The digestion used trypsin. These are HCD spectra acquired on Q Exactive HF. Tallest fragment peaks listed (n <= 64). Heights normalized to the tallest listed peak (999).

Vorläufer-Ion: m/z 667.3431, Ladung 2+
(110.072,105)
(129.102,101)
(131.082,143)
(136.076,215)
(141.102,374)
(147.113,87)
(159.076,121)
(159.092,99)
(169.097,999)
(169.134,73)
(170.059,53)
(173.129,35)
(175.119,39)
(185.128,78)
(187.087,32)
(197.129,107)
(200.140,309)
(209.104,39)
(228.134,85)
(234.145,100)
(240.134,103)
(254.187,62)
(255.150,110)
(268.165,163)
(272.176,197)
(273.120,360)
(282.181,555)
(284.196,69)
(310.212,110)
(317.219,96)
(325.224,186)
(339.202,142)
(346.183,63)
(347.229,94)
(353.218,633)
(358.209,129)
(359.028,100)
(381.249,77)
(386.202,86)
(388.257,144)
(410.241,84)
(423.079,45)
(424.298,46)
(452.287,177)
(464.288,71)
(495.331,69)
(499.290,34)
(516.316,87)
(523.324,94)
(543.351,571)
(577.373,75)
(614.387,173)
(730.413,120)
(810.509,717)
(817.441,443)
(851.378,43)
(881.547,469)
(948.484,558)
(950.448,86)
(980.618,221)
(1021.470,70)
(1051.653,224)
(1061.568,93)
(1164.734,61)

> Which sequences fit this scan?
SANIMSDVQAGLK
Match probability: 0.99
Could also be: none in contention

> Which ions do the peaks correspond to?
129.102: y1-H2O
131.082: a2
147.113: y1
159.076: b2
273.120: b3
317.219: y3
358.209: a4
386.202: b4
388.257: y4
499.290: y5-NH3
516.316: y5
730.413: y7
817.441: y8
948.484: y9
1061.568: y10

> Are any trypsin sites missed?
There are none.